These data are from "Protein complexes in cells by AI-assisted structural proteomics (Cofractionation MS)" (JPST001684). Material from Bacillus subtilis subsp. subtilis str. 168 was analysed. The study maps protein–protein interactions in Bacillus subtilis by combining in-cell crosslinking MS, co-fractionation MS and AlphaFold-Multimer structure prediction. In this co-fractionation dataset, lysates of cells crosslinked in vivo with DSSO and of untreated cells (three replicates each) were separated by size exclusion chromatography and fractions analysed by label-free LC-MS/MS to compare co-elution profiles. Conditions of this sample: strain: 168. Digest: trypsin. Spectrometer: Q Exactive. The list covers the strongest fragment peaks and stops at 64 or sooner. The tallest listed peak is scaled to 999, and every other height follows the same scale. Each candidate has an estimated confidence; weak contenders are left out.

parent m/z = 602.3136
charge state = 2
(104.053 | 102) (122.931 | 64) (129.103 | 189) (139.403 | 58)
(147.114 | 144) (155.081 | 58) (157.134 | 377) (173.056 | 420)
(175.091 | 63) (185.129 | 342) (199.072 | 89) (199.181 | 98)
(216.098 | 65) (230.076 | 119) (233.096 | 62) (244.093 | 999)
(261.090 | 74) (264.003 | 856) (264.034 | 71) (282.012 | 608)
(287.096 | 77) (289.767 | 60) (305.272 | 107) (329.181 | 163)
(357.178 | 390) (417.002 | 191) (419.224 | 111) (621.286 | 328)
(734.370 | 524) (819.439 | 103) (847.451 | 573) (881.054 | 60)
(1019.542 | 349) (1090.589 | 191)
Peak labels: 147.114 = y1; 419.224 = y4; 621.286 = y6; 734.370 = y7; 847.451 = y8; 173.056 = b2; 244.093 = b3; 357.178 = b4; 129.103 = y1-H2O; 216.098 = a3; 329.181 = a4; 157.134 = internal AI-CO; 185.129 = internal AI
Suggested sequence: DGAIILSDSGQK
Conf.: almost certain, 99%
Formula: C50H86N14O20
Theoretical neutral mass: 1202.6143 Da
Precursor mass error: -1.4 ppm
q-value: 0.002
From protein: DNA integrity scanning protein DisA (disA, P37573)
Position in protein: 77-88
Organism: Bacillus subtilis
Neutral mass: 1202.613 Da
Peptide ends: one end was not made by the enzyme